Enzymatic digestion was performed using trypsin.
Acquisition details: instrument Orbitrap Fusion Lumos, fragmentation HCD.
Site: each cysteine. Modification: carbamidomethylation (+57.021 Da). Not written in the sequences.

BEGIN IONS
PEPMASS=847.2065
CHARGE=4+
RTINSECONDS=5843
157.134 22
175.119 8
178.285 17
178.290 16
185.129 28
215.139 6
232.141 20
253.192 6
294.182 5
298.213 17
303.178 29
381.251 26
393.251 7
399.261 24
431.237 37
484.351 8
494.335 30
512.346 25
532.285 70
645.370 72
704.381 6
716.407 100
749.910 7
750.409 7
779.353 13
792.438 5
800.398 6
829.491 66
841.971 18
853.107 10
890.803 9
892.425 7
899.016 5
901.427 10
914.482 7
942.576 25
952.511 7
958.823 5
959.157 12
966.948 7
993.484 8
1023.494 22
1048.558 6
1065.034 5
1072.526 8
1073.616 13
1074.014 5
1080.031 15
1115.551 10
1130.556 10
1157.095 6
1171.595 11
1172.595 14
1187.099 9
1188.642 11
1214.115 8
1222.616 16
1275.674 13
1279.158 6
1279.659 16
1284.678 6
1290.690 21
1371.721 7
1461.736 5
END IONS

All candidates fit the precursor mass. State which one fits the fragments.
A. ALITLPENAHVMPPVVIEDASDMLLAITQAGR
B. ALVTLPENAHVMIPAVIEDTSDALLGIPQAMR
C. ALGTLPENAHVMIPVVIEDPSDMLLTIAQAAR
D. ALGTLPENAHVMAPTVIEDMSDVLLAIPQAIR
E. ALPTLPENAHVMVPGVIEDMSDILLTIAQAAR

The peptide is ALITLPENAHVMPPVVIEDASDMLLAITQAGR (A). The b and y ion matches total 25 for A, 2 for B, 2 for C, 2 for D and 3 for E.

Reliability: 99%
Matched peaks: y1 = 175.119 | y2 = 232.141 | y3 = 303.178 | y4 = 431.237 | y5 = 532.285 | y6 = 645.370 | y7 = 716.407 | y8 = 829.491 | y9 = 942.576 | y10 = 1073.616 | y11 = 1188.642 | y12 = 1275.674 | y14 = 1461.736 | y20(2+) = 1048.558 | y27(3+) = 958.823 | b2 = 185.129 | b3 = 298.213 | b4 = 399.261 | b5 = 512.346 | b12 = 1290.690 | b15(2+) = 792.438 | b16(2+) = 841.971 | b22(2+) = 1157.095 | b23(2+) = 1222.616 | b24(2+) = 1279.158 | b4-H2O = 381.251 | b5-H2O = 494.335 | a2 = 157.134 | a5 = 484.351 | IT internal = 215.139 | PPV internal = 294.182 | PPVV internal = 393.251 | y27(3+) M+1 = 959.157 | b24(2+) M+1 = 1279.659